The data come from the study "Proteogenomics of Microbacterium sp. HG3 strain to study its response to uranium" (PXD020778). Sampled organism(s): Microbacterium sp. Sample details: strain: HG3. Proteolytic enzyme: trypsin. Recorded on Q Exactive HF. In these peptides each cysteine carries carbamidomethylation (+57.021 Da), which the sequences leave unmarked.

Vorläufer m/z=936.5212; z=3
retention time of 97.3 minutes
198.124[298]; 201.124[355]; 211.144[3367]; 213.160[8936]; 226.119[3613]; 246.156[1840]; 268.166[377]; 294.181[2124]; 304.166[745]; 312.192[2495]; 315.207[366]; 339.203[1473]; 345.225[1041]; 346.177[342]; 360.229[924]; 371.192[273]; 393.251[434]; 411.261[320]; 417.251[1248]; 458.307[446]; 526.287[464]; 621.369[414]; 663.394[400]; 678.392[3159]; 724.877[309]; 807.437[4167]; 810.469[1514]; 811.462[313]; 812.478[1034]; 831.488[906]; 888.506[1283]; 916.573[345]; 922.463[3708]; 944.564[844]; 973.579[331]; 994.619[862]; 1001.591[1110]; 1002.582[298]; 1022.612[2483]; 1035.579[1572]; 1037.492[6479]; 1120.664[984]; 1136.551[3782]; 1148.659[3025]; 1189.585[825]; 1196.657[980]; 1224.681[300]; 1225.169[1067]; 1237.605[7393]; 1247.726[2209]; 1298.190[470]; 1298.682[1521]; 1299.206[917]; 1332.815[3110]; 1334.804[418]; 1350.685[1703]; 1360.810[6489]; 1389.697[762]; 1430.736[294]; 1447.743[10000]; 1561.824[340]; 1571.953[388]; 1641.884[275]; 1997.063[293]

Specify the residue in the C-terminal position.
Residue: arginine (R).

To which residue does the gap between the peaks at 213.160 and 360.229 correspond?
The residue matching the gap of 147.069 is phenylalanine (F), residue mass 147.068.

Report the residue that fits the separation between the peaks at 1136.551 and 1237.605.
They sit 101.054 apart, and that matches threonine (T) (residue mass 101.048).

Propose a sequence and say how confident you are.
VIFGPAARPLPQLPITVDDEGYLVAR - 99%

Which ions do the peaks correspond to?
- y2 +AR, 246.16
- y3 +V, 345.23
- y4 +L, 458.31
- y5 +Y, 621.37
- y6 +G, 678.39
- y7 +E, 807.44
- y8 +D, 922.46
- y9 +D, 1037.49
- y10 +V, 1136.55
- y11 +T, 1237.61
- y12 +I, 1350.69
- y13 +P, 1447.74
- y24++, 1298.19
- b2 +VI, 213.16
- b3 +F, 360.23
- b4 +G, 417.25
- b8, 812.48
- b10 +PL, 1022.61
- b12 +PQ, 1247.73
- b13 +L, 1360.81
- a10, 994.62
- a13, 1332.82
- int PQ-CO, 198.12
- int TV, 201.12
- int PL, 211.14
- int PQ, 226.12
- int PIT-H2O, 294.18
- int PIT, 312.19
- int LPQ, 339.20
- int PITV, 411.26
- int PITVD, 526.29

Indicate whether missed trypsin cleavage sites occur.
No missed sites.

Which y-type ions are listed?
y2, y3, y4, y5, y6, y7, y8, y9, y10, y11, y12, y13 and y24.

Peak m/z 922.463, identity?
m/z 922.463, ion y8, the last 8 residues (DEGYLVAR), charge 1+.

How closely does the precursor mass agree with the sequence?
The deviation from the calculated m/z of 936.5200 is +1.3 ppm.